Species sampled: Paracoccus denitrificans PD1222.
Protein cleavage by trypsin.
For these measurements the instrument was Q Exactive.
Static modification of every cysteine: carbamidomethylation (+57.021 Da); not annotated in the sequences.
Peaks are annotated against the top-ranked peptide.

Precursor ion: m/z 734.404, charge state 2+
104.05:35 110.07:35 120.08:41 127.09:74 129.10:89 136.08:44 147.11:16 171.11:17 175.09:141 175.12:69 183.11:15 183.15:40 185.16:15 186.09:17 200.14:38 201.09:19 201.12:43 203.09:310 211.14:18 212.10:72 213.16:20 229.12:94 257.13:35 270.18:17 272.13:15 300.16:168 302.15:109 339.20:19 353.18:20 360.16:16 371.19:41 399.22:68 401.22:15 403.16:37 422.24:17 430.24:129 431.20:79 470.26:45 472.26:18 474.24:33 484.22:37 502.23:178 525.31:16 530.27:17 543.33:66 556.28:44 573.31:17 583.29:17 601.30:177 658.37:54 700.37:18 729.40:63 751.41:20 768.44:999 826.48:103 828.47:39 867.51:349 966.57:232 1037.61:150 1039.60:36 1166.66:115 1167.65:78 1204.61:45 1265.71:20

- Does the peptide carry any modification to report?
  Negative.

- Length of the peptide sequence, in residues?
  It has 14 residues.

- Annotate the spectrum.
  104.05 immonium M, 171.11 int. AV, 175.09 a2, 175.12 y1, 183.15 int. LP-CO, 201.09 int. EA, 201.12 int. VE-CO, 203.09 b2, 211.14 int. LP, 229.12 int. VE, 270.18 int. AVV, 300.16 int. VEA, 302.15 b3, 339.20 int. PQL, 360.16 int. MVE, 399.22 int. VEAV, 430.24 y4, 431.20 b4, 474.24 a5, 484.22 b5-H2O, 502.23 b5, 543.33 y5, 573.31 a6, 583.29 b6-H2O, 601.30 b6, 700.37 b7, 751.41 y7-NH3, 768.44 y7, 867.51 y8, 966.57 y9, 1037.61 y10, 1166.66 y11, 1265.71 y12

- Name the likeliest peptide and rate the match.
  {"AMVEAVVPQLPTGR": "99%"}

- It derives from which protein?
  Molybdopterin binding domain (Pden_1980, A1B3H8), residues 163 to 176.

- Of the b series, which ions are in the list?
  b2, b3, b4, b5, b6 and b7.

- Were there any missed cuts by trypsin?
  Missed sites: 0.

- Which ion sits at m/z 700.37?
  The signal at m/z 700.37 is annotated b7: the first 7 residues (AMVEAVV), charge 1+.